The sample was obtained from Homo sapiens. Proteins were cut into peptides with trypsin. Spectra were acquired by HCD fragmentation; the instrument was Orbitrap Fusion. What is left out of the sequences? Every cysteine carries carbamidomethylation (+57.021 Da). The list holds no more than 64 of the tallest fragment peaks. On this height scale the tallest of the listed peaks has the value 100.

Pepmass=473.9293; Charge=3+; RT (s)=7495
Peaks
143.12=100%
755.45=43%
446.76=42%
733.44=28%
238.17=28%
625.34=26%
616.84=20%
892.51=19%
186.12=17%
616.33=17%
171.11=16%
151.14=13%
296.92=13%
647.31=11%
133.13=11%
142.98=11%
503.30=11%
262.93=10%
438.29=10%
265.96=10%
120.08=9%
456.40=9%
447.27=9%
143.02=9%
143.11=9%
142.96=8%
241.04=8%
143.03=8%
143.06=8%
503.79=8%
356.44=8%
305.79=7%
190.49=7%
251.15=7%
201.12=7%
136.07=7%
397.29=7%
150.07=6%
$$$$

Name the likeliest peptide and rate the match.
  AVEDIHGLFSLSK[+4.0251] (very strong)

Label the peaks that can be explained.
a2+ = 143.12, y7+ = 755.45, y8++ = 446.76, y2+ = 238.17, y11++ = 625.34, y11-H2O++ M+1 = 616.84, y8+ = 892.51, y11-H2O++ = 616.33, b2+ = 171.11, y1+ = 151.14, b6-H2O+ = 647.31, y1-H2O+ = 133.13, y9++ = 503.30, y4+ = 438.29, Imm-F = 120.08, internal IH = 251.15, internal SL = 201.12

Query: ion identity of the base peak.
m/z 143.12 is assigned as a2+, that is, the first 2 residues (AV), charge 1+, minus CO.